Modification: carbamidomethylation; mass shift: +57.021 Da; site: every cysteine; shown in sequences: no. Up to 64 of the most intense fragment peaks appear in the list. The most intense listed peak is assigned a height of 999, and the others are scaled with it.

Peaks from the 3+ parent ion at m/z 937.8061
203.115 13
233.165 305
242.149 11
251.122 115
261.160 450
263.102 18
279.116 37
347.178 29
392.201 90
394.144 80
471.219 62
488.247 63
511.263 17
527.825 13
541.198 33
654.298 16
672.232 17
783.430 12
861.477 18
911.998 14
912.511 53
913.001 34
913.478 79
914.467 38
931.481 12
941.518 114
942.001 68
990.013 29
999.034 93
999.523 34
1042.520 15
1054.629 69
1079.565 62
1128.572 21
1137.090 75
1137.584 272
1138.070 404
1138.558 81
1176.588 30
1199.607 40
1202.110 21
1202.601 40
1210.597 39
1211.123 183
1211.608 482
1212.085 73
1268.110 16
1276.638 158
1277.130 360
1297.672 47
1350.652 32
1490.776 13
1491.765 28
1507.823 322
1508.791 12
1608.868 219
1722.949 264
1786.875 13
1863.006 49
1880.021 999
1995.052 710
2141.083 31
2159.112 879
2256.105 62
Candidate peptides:
1) LFMFDYDGTLTPIVREPSAAVPSER (99%)
Mods: none | Chemical formula: C127H195N31O39S | Calculated mass: 2810.3949 Da | Bond coverage: 15 of 24 | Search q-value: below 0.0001 | Taxon: Sordaria macrospora | Neutral mass: 2810.396 Da | Order taken from the database: L1-F2, P12-I13, V14-R15, P17-V21, S23-R25
What each peak is:
203.115 13 ?
233.165 305 a2
242.149 11 int. AAV
251.122 115 int. FM-CO
261.160 450 b2
263.102 18 int. FD
279.116 37 int. FM
347.178 29 ?
392.201 90 b3
394.144 80 int. MFD
471.219 62 y4-NH3
488.247 63 y4
511.263 17 ?
527.825 13 ?
541.198 33 ?
654.298 16 b5
672.232 17 ?
783.430 12 ?
861.477 18 y16^2+
911.998 14 y17^2+
912.511 53 ?
913.001 34 ?
913.478 79 y9
914.467 38 ?
931.481 12 ?
941.518 114 ?
942.001 68 ?
990.013 29 ?
999.034 93 ?
999.523 34 ?
1042.520 15 y10
1054.629 69 ?
1079.565 62 y20^2+
1128.572 21 y21-NH3^2+
1137.090 75 y21^2+
1137.584 272 ?
1138.070 404 ?
1138.558 81 ?
1176.588 30 ?
1199.607 40 ?
1202.110 21 b22-H2O^2+
1202.601 40 b22-NH3^2+
1210.597 39 y22^2+
1211.123 183 b22^2+
1211.608 482 ?
1212.085 73 ?
1268.110 16 ?
1276.638 158 ?
1277.130 360 ?
1297.672 47 y12
1350.652 32 ?
1490.776 13 y14-NH3
1491.765 28 ?
1507.823 322 y14
1508.791 12 ?
1608.868 219 y15
1722.949 264 ?
1786.875 13 ?
1863.006 49 y18-NH3
1880.021 999 y18
1995.052 710 y19
2141.083 31 y20-NH3
2159.112 879 ?
2256.105 62 y21-NH3

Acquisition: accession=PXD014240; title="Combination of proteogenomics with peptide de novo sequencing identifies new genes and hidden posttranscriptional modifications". This one is from Sordaria macrospora. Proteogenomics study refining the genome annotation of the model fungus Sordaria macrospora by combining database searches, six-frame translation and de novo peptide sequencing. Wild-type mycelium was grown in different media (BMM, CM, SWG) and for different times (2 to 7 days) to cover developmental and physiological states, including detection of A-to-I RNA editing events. Sample details: strain: R19027 (wild type); genotype: wild type; genome: PRJNA391581; material: mycelium; time: 7 days; medium: BMM liquid medium; method: trypsin digestion, pH 8. Enzyme: trypsin.